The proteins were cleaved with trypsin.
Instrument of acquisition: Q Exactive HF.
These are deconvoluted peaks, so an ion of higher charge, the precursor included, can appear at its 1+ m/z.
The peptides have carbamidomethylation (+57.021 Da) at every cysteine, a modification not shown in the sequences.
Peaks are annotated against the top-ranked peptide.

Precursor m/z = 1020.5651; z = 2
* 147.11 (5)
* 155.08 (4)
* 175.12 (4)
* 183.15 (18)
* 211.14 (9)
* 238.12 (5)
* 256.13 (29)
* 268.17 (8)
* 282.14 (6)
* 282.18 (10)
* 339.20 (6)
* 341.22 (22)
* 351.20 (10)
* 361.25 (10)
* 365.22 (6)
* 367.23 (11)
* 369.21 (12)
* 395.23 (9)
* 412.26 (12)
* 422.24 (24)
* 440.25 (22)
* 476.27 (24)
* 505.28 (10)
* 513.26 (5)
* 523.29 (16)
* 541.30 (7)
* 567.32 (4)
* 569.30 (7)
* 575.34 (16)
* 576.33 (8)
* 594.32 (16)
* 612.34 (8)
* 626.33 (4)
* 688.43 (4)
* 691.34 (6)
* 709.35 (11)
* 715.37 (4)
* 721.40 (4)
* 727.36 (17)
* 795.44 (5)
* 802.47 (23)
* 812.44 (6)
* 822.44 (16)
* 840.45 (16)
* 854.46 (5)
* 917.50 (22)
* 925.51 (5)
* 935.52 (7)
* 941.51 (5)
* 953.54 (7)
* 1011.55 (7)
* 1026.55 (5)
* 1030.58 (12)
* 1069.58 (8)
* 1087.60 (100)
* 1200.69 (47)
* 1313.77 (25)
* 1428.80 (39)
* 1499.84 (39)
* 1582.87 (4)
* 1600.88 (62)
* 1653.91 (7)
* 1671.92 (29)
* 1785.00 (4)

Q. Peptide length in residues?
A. Length: 20 residues.

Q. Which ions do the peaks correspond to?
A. y1 = 147.11, y3 = 361.25, y4 = 476.27, y5 = 575.34, y6 = 688.43, y7 = 802.47, y8 = 917.50, y9 = 1030.58, y10 = 1087.60, y11 = 1200.69, y12 = 1313.77, y13 = 1428.80, y14 = 1499.84, y15 = 1600.88, y16 = 1671.92, y17 = 1785.00, b3 = 256.13, b4 = 369.21, b5 = 440.25, b6 = 541.30, b7 = 612.34, b8 = 727.36, b9 = 840.45, b10 = 953.54, y10-H2O = 1069.58, y15-H2O = 1582.87, y16-H2O = 1653.91, b3-H2O = 238.12, b4-H2O = 351.20, b5-H2O = 422.24, b6-H2O = 523.29, b7-H2O = 594.32, b8-H2O = 709.35, b9-H2O = 822.44, b10-H2O = 935.52, a4 = 341.22, a5 = 412.26, internal-GP = 155.08, internal-PL-CO = 183.15, internal-PL = 211.14, internal-GPL = 268.17, internal-PLA = 282.18, internal-GPLA = 339.20, internal-PLATAD = 569.30

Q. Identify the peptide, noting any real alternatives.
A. TGPLATADLIGLDNIVDTLK 0.99

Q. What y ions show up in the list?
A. y1, y3, y4, y5, y6, y7, y8, y9, y10, y11, y12, y13, y14, y15, y16 and y17.

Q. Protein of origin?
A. 3-hydroxybutyryl-CoA dehydrogenase (mmgB2, A0ABY3YYY7), residues 241 to 260.

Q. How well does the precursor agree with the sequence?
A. That is an error of +0.3 ppm, since the calculated m/z is 1020.5648.

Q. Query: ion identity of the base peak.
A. The identity of the m/z 1087.60 peak is y10: the last 10 residues (GLDNIVDTLK), charge 1+.